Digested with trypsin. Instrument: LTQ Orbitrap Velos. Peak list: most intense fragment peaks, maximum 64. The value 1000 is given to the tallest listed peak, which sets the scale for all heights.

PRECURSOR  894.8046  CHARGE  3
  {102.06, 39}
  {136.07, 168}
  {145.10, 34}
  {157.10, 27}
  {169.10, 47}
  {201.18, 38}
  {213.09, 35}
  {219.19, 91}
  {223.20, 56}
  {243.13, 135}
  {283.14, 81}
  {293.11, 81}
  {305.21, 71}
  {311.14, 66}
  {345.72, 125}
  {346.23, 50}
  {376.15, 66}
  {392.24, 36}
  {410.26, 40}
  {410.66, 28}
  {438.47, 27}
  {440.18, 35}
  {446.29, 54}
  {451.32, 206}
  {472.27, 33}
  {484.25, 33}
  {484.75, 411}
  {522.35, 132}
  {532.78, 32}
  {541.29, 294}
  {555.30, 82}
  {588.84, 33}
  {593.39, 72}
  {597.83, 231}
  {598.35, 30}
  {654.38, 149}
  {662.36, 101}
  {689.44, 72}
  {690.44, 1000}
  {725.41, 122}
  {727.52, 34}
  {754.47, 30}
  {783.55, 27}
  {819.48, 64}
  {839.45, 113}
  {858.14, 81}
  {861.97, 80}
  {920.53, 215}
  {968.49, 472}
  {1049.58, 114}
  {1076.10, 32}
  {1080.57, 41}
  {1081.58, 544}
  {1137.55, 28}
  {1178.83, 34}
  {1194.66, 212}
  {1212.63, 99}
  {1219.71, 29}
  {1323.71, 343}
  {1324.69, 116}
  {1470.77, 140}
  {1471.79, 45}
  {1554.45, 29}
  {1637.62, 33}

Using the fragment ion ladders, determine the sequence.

Precursor record: m/z 894.8046 | charge 3+ | neutral mass 2681.392 Da.

The y ladder begins at 19.018 (water plus a proton) and is read from the C-terminus:
y1 451.32: +432.30 = K(+304.21)
y2 522.35: +71.03 = A
y3 593.39: +71.04 = A
y4 690.44: +97.05 = P
y5 819.48: +129.04 = E
y6 920.53: +101.05 = T
y7 1049.58: +129.05 = E
y8 1212.63: +163.05 = Y
Last y -> MH+ (whole peptide): 1469.77 = unidentified residues

Series: b; read from: N-terminus; start: a proton (1.007):
b1 392.24: +391.23 = S with the terminal +304.21
b2 555.30: +163.06 = Y
b3 654.38: +99.08 = V
b4 725.41: +71.03 = A
b5 839.45: +114.04 = N
b6 968.49: +129.04 = E
b7 1081.58: +113.09 = L/I
b8 1194.66: +113.08 = L/I
b9 1323.71: +129.05 = E
b10 1470.77: +147.06 = F

The peptide comes out as [iTRAQ8plex]-SYVANELLEFYETEPAAK[iTRAQ8plex], calculated mass 2681.405 Da. The ladders do not distinguish L from I.

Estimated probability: 0.99
Peak annotations:
ion	m/z
E immonium	102.06
Y immonium	136.07
int. PA	169.10
int. EL	243.13
int. YE	293.11
y4(2+)	345.72
b1	392.24
int. EFY	440.18
y1	451.32
y2	522.35
b2	555.30
y3	593.39
b3	654.38
y4	690.44
b4	725.41
y5	819.48
b5	839.45
y6	920.53
b6	968.49
y7	1049.58
b7	1081.58
b8	1194.66
y8	1212.63
b9	1323.71
b10	1470.77